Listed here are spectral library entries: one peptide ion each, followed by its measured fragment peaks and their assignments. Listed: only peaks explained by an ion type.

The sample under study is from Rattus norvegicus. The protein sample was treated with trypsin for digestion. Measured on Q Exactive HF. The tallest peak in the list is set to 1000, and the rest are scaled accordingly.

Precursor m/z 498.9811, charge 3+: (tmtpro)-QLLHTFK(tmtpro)
BEGIN PEAKS
110.071; 1000 immonium H
659.440; 678 b3
546.357; 625 b2
120.081; 584 immonium F
433.273; 500 b1
699.436; 380 y3
598.388; 324 y2
451.320; 242 y1
305.214; 211 whole tag
818.484; 190 y4-H2O
836.495; 148 y4
796.500; 114 b4
631.446; 107 a3
518.362; 83 a2
239.114; 74 int(HT)
897.547; 65 b5
768.505; 65 a4
251.148; 33 int(LH)
1494.928; 30 parent
405.278; 29 a1
211.119; 27 int(HT-CO)
END PEAKS
Estimated confidence: 99%

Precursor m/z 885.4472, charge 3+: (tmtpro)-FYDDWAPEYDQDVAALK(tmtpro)
BEGIN PEAKS
1102.516; 1000 b6
845.400; 481 b4
451.320; 430 y1
1031.479; 429 b5
706.478; 413 y4
748.278; 335 int(PEYDQD)
564.404; 321 y2
635.441; 295 y3
227.103; 175 int(PE)
505.193; 164 int(PEYD)
1003.485; 119 a5
730.373; 110 b3
1328.612; 97 b8
805.546; 95 y5
159.092; 88 immonium W
1074.522; 86 a6
390.166; 75 int(PEY)
452.283; 72 b1
920.573; 69 y6
199.108; 65 int(PE-CO)
136.076; 64 immonium Y
522.183; 61 int(YDQD)
633.252; 60 int(PEYDQ)
244.093; 55 int(DQ)
359.120; 48 int(DQD)
615.346; 48 b2
305.214; 41 whole tag
1084.506; 40 b6-H2O
1163.659; 32 y8
1552.814; 25 y11
1491.677; 25 b9
1048.634; 23 y7
1606.701; 22 b10
407.156; 20 int(YDQ)
279.097; 20 int(YD)
298.140; 19 int(APE)
1849.787; 18 b12
343.160; 18 int(QDV)
120.081; 17 immonium F
424.288; 16 a1
1031.603; 14 y7-NH3
END PEAKS
Estimated confidence: 99%

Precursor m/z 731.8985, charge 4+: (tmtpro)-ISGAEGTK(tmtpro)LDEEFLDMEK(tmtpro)
BEGIN PEAKS
1838.997; 1000 b12
1352.802; 658 b8
451.320; 549 y1
580.362; 511 y2
826.430; 430 y4
120.081; 412 immonium F
1580.914; 408 b10
1709.955; 313 b11
711.403; 275 y3
1986.067; 275 b13
633.389; 244 b4
562.352; 241 b3
1334.792; 221 b8-H2O
762.430; 216 b5
2214.179; 187 b15
418.298; 154 b1
305.214; 147 whole tag
1811.004; 144 a12
1562.903; 121 b10-H2O
1958.073; 115 a13
939.513; 102 y5
1820.989; 98 b12-H2O
258.108; 94 int(GAE)
229.118; 81 int(LD)
1324.808; 73 a8
819.453; 68 b6
1691.945; 58 b11-H2O
374.118; 56 int(DEE)
245.077; 56 int(DE)
902.489; 51 b7-H2O
END PEAKS
Estimated confidence: 99%